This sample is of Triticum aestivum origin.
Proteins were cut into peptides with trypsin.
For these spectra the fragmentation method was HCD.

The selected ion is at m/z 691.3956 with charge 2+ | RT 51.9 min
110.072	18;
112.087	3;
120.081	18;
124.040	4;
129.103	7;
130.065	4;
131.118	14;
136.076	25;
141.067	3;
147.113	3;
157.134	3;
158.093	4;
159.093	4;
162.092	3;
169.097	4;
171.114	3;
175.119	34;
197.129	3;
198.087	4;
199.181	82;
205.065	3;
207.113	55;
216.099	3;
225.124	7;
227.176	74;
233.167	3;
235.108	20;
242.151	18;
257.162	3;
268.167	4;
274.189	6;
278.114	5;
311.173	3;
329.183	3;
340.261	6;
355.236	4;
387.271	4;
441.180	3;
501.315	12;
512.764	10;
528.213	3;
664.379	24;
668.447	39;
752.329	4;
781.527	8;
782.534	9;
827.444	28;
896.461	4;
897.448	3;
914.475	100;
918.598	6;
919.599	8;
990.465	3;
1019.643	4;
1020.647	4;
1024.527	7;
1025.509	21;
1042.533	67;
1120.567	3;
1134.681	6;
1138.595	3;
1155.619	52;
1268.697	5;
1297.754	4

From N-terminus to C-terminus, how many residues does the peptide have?
11 residues long.

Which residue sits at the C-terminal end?
Arginine, R.

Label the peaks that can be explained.
175.119 [y1 +R]; 274.189 [y2 +V]; 387.271 [y3 +I]; 501.315 [y4 +N]; 664.379 [y5 +Y]; 827.444 [y6 +Y]; 914.475 [y7 +S]; 1042.533 [y8 +Q]; 1155.619 [y9 +L]; 1268.697 [y10 +L]; 227.176 [b2 +LL]; 340.261 [b3 +L]; 158.093 [y1-17]; 257.162 [y2-17]; 896.461 [y7-18]; 897.448 [y7-17]; 1024.527 [y8-18]; 1025.509 [y8-17]; 512.764 [y8-18^2]; 1138.595 [y9-17]; 199.181 [a2]; 198.087 [internal QS-18]; 216.099 [internal QS]; 242.151 [internal LQ]; 278.114 [internal YN]; 311.173 [internal LQS-18]; 329.183 [internal LQS]; 355.236 [internal LLQ]; 441.180 [internal YYN]; 528.213 [internal SYYN]; 112.087 [R-17 immonium]; 136.076 [Y immonium]

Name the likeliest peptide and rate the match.
LLLQSYYNIVR [confident]

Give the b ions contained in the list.
b2 and b3.

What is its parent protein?
Uncharacterized protein (CFC21_049442, A0A9R1G2T5), residues 675 to 685 (not unique: other genes encoding it, 8).